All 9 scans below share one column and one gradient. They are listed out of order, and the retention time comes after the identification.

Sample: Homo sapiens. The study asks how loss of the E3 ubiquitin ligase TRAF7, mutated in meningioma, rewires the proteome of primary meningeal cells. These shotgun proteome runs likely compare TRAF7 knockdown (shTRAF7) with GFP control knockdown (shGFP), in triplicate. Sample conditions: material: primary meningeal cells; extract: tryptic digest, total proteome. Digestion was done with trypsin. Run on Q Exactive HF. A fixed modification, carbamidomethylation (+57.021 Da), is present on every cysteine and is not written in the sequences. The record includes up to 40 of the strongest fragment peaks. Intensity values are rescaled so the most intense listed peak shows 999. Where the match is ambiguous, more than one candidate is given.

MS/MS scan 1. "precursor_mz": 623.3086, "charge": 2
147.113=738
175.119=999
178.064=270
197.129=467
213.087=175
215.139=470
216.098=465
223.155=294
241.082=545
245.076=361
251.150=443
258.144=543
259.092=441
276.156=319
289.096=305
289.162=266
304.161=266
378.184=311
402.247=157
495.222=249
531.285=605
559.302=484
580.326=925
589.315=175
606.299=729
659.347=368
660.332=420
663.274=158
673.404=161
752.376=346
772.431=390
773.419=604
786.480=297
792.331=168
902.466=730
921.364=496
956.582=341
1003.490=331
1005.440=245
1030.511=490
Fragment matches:
| m/z | ion |
|---|---|
| 147.113 | y1 |
| 276.156 | y2 |
| 589.315 | y5 |
| 752.376 | y6 |
| 1003.490 | y8 |
| 258.144 | y2-H2O |
| 215.139 | a2 |
Rank 1: ELNHYLEAEK
Est. probability: 99%
RT (min): 56.0

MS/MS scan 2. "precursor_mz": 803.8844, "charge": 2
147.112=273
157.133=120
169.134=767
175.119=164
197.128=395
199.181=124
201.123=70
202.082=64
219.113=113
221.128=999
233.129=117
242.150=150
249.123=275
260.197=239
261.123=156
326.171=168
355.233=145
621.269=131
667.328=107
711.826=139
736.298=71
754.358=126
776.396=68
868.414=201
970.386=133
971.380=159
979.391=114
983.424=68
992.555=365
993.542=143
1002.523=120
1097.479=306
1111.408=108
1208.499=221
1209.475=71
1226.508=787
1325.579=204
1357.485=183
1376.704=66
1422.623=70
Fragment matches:
| m/z | ion |
|---|---|
| 147.112 | y1 |
| 260.197 | y2 |
| 667.328 | y5 |
| 754.358 | y6 |
| 868.414 | y7 |
| 983.424 | y8 |
| 1097.479 | y9 |
| 1226.508 | y10 |
| 1325.579 | y11 |
| 1422.623 | y12 |
| 711.826 | y12^2+ |
| 1208.499 | y10-H2O |
| 1209.475 | y10-NH3 |
| 157.133 | a2 |
| 326.171 | PVE internal |
Rank 1: IAPVENDNSYDELK
Est. probability: 99%
RT (min): 73.5

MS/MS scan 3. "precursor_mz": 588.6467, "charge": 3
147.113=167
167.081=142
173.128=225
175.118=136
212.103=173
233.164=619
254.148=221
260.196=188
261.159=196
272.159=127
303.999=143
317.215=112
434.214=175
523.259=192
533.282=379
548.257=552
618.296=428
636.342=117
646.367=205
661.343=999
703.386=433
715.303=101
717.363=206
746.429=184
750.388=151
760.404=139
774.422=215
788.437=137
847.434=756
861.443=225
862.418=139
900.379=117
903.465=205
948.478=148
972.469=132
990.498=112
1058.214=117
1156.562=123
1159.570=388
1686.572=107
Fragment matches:
| m/z | ion |
|---|---|
| 175.118 | y1 |
| 548.257 | y4 |
| 661.343 | y5 |
| 760.404 | y6 |
| 990.498 | y8 |
| 434.214 | b3 |
| 533.282 | b4 |
| 646.367 | b5 |
| 703.386 | b6 |
| 774.422 | b7 |
| 903.465 | b8 |
| 746.429 | a7 |
Rank 1: RYNVLGAETVLNQMR
Est. probability: 99%
RT (min): 97.7

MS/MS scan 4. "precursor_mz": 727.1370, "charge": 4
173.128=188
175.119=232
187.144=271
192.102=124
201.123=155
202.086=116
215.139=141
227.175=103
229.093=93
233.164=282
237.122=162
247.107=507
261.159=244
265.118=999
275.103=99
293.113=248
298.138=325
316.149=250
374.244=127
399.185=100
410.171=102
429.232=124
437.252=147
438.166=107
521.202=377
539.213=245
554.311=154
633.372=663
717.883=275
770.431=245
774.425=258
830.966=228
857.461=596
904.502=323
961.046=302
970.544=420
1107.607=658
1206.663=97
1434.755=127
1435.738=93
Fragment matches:
| m/z | ion |
|---|---|
| 175.119 | y1 |
| 437.252 | y3 |
| 633.372 | y5 |
| 770.431 | y6 |
| 857.461 | y7 |
| 429.232 | y7^2+ |
| 970.544 | y8 |
| 1107.607 | y9 |
| 554.311 | y9^2+ |
| 1206.663 | y10 |
| 1434.755 | y12 |
| 717.883 | y12^2+ |
| 774.425 | y13^2+ |
| 830.966 | y14^2+ |
| 904.502 | y15^2+ |
| 961.046 | y16^2+ |
| 293.113 | b2 |
| 275.103 | b2-H2O |
| 438.166 | b3-H2O |
| 539.213 | b4-H2O |
| 265.118 | a2 |
| 173.128 | SI-CO internal |
| 187.144 | TL-CO internal |
| 201.123 | SI internal |
| 215.139 | TL internal |
| 227.175 | IL internal |
| 229.093 | NN internal |
| 233.164 | LF-CO internal |
| 261.159 | LF internal |
| 298.138 | LDS-H2O internal |
| 316.149 | LDS internal |
| 374.244 | ILF internal |
Rank 1: EYYTLDSILFLLNNVHLSHPVYVR
Est. probability: 99%
RT (min): 138.1

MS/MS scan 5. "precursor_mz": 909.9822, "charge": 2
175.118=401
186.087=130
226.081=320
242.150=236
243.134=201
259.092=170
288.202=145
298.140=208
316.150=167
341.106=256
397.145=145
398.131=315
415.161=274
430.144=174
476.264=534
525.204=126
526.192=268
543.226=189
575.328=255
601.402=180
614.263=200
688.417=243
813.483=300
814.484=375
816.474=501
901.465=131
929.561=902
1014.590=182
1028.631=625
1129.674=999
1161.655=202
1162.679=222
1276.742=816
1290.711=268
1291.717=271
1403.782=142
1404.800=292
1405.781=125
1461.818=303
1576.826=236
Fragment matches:
| m/z | ion |
|---|---|
| 175.118 | y1 |
| 288.202 | y2 |
| 476.264 | y4 |
| 575.328 | y5 |
| 688.417 | y6 |
| 816.474 | y7 |
| 929.561 | y8 |
| 1028.631 | y9 |
| 1129.674 | y10 |
| 1276.742 | y11 |
| 1404.800 | y12 |
| 1461.818 | y13 |
| 1576.826 | y14 |
| 415.161 | b4 |
| 226.081 | b2-NH3 |
| 341.106 | b3-NH3 |
| 397.145 | b4-H2O |
| 398.131 | b4-NH3 |
| 525.204 | b5-H2O |
| 526.192 | b5-NH3 |
| 901.465 | prec-NH3^2+ |
| 186.087 | GQ internal |
| 242.150 | IQ internal |
Rank 1: QNDGQFTVIQLVGMLR
Est. probability: 99%
RT (min): 135.6

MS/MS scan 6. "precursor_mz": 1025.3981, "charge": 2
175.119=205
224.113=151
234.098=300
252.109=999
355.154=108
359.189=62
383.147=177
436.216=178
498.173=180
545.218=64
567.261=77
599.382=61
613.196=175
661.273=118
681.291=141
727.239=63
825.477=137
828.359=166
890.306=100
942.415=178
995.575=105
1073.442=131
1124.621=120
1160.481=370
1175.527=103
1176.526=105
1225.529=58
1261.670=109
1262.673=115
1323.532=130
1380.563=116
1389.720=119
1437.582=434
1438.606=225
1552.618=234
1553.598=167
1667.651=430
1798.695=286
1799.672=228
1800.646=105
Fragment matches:
| m/z | ion |
|---|---|
| 175.119 | y1 |
| 436.216 | y4 |
| 567.261 | y5 |
| 681.291 | y6 |
| 828.359 | y7 |
| 942.415 | y8 |
| 1073.442 | y9 |
| 1160.481 | y10 |
| 1323.532 | y11 |
| 1380.563 | y12 |
| 1437.582 | y13 |
| 1552.618 | y14 |
| 1667.651 | y15 |
| 1798.695 | y16 |
| 252.109 | b3 |
| 383.147 | b4 |
| 498.173 | b5 |
| 613.196 | b6 |
| 727.239 | b8 |
| 890.306 | b9 |
| 234.098 | b3-H2O |
| 224.113 | a3 |
| 355.154 | a4 |
Rank 1: GGHMDDGGYSMNFNMSSSR
Est. probability: 99%
RT (min): 79.0

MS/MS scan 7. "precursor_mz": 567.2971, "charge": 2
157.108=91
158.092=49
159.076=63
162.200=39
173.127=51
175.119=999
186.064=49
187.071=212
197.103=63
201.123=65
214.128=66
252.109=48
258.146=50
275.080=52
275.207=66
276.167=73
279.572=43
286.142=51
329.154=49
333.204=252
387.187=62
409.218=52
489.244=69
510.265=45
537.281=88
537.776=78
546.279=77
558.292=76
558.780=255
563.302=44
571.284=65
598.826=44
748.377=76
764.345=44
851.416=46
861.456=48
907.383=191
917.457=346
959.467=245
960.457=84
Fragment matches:
| m/z | ion |
|---|---|
| 175.119 | y1 |
| 563.302 | y4 |
| 214.128 | b2 |
| 329.154 | b3 |
| 571.284 | b5 |
| 286.142 | b5^2+ |
| 959.467 | b8 |
| 157.108 | y1-H2O |
| 158.092 | y1-NH3 |
| 546.279 | y4-NH3 |
| 197.103 | b2-NH3 |
| 558.292 | prec-H2O^2+ |
| 558.780 | prec-NH3^2+ |
Rank 1: GRDLETMRR
Est. probability: 85%
RT (min): 34.6

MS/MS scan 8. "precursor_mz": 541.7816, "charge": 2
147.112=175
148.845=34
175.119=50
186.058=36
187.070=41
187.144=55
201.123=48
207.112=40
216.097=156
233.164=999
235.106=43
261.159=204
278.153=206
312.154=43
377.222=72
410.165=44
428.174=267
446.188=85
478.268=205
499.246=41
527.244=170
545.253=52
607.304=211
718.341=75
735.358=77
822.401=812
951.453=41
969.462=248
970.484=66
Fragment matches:
| m/z | ion |
|---|---|
| 147.112 | y1 |
| 278.153 | y2 |
| 377.222 | y3 |
| 478.268 | y4 |
| 607.304 | y5 |
| 735.358 | y6 |
| 822.401 | y7 |
| 969.462 | y8 |
| 261.159 | b2 |
| 718.341 | y6-NH3 |
| 951.453 | y8-H2O |
| 233.164 | a2 |
| 201.123 | TV internal |
| 207.112 | FS-CO internal |
| 216.097 | SQ internal |
| 235.106 | FS internal |
| 446.188 | SQET internal |
Rank 1: LFSQETVMK
Est. probability: 99%
RT (min): 70.9

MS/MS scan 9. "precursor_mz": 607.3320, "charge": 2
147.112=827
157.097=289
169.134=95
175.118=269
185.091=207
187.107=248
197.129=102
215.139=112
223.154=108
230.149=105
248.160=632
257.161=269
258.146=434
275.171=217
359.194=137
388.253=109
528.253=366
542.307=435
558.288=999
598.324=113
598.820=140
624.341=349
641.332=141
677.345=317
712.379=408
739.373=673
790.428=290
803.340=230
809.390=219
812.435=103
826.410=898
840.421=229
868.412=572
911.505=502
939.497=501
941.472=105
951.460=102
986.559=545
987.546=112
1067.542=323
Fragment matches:
| m/z | ion |
|---|---|
| 147.112 | y1 |
| 275.171 | y2 |
| 388.253 | y3 |
| 528.253 | b4 |
| 641.332 | b5 |
| 712.379 | b6 |
| 826.410 | b7 |
| 939.497 | b8 |
| 1067.542 | b9 |
| 257.161 | y2-H2O |
| 258.146 | y2-NH3 |
| 911.505 | y8-H2O |
| 809.390 | b7-NH3 |
| 598.324 | prec-H2O^2+ |
| 598.820 | prec-NH3^2+ |
Rank 1: QRQDLANLQK
Est. probability: 90%
RT (min): 43.0